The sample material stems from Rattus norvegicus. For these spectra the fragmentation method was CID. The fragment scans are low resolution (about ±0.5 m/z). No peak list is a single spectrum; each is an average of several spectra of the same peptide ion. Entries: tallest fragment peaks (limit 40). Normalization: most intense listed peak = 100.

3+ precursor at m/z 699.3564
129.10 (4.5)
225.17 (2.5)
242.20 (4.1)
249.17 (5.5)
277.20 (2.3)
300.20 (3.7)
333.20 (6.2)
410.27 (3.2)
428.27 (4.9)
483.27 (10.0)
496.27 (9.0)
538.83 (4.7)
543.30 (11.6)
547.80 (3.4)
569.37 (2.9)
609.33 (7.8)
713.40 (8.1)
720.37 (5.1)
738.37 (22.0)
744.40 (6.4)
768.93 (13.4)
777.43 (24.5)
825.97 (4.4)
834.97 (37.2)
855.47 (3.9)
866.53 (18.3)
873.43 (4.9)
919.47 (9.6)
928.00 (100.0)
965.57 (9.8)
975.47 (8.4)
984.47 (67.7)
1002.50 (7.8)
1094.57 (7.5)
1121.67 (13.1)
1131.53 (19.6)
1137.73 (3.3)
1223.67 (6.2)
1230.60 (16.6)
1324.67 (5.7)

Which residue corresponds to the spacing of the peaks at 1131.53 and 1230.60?
The distance between the peaks is 99.07, which fits the residue mass of valine (V), 99.07.

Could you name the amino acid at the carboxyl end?
That is lysine (K).

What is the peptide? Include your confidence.
KLWDQTTEEVKEIYGEK, high, 99%

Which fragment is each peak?
333.20	y(3)
496.27	y(4)
609.33	y(5)
738.37	y(6)
866.53	y(7)
965.57	y(8)
483.27	y(8)(2+)
1094.57	y(9)
547.80	y(9)(2+)
1223.67	y(10)
1324.67	y(11)
713.40	y(12)(2+)
777.43	y(13)(2+)
834.97	y(14)(2+)
928.00	y(15)(2+)
984.47	y(16)(2+)
242.20	b(2)
428.27	b(3)
543.30	b(4)
873.43	b(7)
1002.50	b(8)
1131.53	b(9)
1230.60	b(10)
129.10	y(1)-H2O
720.37	y(6)-H2O
538.83	y(9)-H2O(2+)
825.97	y(14)-H2O(2+)
225.17	b(2)-NH3
410.27	b(3)-H2O
855.47	b(7)-H2O
975.47	b(16)(2+) or y(16)-H2O(2+)

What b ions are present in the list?
b2, b3, b4, b7, b8, b9 and b10.

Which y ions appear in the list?
y3, y4, y5, y6, y7, y8, y9, y10, y11, y12, y13, y14, y15 and y16.